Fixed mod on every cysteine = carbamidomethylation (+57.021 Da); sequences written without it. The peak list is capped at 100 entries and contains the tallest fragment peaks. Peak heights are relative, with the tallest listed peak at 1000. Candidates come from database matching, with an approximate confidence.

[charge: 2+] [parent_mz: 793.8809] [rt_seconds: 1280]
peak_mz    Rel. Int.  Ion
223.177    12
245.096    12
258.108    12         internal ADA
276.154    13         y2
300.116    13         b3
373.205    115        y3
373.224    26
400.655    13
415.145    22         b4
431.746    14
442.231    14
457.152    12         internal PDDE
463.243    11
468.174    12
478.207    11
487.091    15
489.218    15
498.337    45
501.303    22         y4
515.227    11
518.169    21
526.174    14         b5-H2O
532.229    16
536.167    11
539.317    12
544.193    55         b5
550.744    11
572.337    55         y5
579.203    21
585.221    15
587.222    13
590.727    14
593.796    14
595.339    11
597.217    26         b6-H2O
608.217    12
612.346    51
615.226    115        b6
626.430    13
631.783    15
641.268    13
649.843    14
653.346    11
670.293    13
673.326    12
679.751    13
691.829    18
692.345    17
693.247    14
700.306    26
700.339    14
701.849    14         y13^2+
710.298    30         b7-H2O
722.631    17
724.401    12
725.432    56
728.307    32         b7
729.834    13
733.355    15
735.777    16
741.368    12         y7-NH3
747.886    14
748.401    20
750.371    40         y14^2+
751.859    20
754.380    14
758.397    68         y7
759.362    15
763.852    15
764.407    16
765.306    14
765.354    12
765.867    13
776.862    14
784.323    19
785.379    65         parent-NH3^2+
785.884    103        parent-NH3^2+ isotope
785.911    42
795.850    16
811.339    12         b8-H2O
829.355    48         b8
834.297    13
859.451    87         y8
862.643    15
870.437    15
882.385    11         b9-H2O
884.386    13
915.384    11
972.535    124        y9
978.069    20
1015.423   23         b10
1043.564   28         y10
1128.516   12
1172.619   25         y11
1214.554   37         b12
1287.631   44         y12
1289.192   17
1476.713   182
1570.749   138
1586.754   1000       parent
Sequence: SPDDEALTADAKPEK - secure, 99%
Mods: none
Elemental formula: C66H107N17O28
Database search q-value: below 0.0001

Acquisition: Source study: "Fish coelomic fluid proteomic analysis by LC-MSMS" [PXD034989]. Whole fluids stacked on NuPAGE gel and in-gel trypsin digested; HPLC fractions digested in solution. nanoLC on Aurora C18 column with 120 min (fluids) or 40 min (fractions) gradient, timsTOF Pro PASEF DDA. Digestion protease: trypsin. Instrument: timsTOF Pro.